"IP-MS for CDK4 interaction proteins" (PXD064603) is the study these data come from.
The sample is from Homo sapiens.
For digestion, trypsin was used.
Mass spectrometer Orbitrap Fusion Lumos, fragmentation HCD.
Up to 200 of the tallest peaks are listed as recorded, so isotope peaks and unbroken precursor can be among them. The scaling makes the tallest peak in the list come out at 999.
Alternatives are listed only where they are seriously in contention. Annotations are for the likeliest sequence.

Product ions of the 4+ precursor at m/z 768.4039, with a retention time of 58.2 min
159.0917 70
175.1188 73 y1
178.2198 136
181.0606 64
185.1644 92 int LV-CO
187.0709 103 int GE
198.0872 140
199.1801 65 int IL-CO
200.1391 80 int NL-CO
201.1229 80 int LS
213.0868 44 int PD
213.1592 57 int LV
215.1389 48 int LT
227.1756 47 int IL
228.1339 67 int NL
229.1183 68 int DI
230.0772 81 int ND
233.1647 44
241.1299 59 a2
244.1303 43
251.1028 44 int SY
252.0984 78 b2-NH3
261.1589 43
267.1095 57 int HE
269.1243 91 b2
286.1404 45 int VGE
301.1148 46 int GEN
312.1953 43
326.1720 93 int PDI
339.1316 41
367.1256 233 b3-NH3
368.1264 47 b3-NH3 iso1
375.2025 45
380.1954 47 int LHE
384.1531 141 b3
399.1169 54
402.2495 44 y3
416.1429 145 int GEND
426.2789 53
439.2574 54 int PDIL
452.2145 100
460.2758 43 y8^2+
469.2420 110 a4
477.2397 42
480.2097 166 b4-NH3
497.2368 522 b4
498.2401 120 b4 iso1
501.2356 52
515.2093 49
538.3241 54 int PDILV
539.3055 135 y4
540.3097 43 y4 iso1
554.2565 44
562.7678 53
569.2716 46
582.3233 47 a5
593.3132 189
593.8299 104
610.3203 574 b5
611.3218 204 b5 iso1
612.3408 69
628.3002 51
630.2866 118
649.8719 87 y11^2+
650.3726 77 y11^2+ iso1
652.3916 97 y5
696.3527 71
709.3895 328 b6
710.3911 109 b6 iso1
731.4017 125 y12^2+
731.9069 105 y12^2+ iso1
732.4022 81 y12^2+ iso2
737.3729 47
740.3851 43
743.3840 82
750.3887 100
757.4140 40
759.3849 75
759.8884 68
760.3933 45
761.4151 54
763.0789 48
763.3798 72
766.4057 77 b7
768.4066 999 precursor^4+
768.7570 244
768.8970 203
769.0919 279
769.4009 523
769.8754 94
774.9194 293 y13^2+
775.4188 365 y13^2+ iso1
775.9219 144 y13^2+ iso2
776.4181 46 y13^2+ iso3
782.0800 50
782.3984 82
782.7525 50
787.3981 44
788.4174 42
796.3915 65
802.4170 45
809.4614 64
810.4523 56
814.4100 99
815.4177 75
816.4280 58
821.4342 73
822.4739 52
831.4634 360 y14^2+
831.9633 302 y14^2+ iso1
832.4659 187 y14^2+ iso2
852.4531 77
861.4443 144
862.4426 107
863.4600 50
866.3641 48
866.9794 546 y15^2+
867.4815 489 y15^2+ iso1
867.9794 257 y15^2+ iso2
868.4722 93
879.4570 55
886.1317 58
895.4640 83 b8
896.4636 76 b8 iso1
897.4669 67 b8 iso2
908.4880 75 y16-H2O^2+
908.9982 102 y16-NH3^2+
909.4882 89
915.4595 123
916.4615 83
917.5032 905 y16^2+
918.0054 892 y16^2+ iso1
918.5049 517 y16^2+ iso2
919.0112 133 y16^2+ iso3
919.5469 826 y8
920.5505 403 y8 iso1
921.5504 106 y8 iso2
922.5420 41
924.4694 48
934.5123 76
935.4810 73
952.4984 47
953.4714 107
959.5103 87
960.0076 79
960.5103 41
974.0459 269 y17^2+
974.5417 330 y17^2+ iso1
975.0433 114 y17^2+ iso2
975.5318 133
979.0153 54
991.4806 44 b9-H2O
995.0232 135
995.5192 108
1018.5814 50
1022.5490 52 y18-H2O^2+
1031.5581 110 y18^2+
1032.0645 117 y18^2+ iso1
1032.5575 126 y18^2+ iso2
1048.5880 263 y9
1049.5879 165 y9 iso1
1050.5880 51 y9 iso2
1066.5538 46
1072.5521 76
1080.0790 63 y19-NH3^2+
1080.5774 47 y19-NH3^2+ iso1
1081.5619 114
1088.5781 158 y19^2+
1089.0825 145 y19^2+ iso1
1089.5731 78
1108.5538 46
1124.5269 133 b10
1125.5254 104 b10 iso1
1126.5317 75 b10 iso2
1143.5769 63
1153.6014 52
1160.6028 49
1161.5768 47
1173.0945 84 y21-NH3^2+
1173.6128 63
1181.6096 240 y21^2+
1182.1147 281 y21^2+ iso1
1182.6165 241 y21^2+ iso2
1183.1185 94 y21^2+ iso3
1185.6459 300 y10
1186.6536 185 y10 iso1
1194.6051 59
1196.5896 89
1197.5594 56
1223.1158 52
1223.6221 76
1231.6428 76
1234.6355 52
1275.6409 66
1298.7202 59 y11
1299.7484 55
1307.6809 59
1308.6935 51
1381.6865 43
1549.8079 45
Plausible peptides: {"(+57.02)-NPDILVGENDLTALSYLHEPAVLHNLR": "possible, 40%", "NPD(+57.02)ILVGENDLTALSYLHEPAVLHNLR": "unlikely, 10%", "other": "possible, 50%"}
These differ only in where the modification sits.